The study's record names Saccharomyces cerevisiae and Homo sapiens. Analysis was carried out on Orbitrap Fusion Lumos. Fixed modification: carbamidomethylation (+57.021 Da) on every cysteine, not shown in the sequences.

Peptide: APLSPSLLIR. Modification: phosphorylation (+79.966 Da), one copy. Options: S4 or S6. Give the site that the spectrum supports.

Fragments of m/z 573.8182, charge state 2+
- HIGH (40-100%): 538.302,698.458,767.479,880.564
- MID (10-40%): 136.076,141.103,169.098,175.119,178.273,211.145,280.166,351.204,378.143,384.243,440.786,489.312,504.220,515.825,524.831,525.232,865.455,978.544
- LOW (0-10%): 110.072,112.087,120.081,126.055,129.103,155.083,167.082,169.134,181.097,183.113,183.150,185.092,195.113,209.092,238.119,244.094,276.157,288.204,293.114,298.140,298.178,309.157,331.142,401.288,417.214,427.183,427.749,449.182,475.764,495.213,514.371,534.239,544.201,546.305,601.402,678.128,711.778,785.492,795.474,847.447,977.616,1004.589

The modification is on S4: APLS(+79.97)PSLLIR. The site that agrees with b4 at 449.182, y5 at 601.402 and y6 at 698.458 is S4 and not S6.

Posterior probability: 0.99
Identified fragments:
* 175.119 = y1
* 288.204 = y2
* 401.288 = y3
* 514.371 = y4
* 601.402 = y5
* 698.458 = y6
* 865.455 = y7
* 978.544 = y8
* 538.302 = y9^2
* 169.098 = b2
* 449.182 = b4
* 767.479 = y7-H3PO4
* 847.447 = y7-H2O
* 384.243 = y7-H3PO4^2
* 880.564 = y8-H3PO4
* 440.786 = y8-H3PO4^2
* 977.616 = y9-H3PO4
* 489.312 = y9-H3PO4^2
* 351.204 = b4-H3PO4
* 141.103 = a2
* 524.831 = precursor-H3PO4^2
* 167.082 = int(PS-H2O)
* 183.150 = int(PL-CO)
* 185.092 = int(PS)
* 211.145 = int(PL)
* 280.166 = int(PSL-H2O)
* 298.178 = int(PSL)
* 378.143 = int(PLS(+79.97))
* 112.087 = Imm-R-NH3